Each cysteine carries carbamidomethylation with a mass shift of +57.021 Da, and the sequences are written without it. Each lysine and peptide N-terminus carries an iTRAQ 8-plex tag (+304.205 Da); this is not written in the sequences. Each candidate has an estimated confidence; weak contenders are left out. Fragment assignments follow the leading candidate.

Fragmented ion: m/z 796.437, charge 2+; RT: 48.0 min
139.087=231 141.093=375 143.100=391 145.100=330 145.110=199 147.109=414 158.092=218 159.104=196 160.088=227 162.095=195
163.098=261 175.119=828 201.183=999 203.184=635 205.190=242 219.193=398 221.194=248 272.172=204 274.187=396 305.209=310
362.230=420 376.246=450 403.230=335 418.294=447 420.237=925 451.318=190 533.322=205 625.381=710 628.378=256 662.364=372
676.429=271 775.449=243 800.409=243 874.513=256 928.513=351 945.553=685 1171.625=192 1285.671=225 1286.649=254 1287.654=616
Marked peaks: 175.119 is y1 | 362.230 is b1 | 800.409 is y7 | 158.092 is y1-17
Possible sequences:
#1 GPSVFPLAPCSR (0.90)
PTMs: only the fixed ones
Formula: C64[13C]7H114N19[15N]O19S
Calculated mass: 1590.8495 Da
Residues the ladder does not order: P2-F5, P6-S11

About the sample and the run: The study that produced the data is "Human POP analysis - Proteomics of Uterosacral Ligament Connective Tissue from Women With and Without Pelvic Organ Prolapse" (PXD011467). The sample under study is from Homo sapiens. The protease here was trypsin. Run on Q Exactive.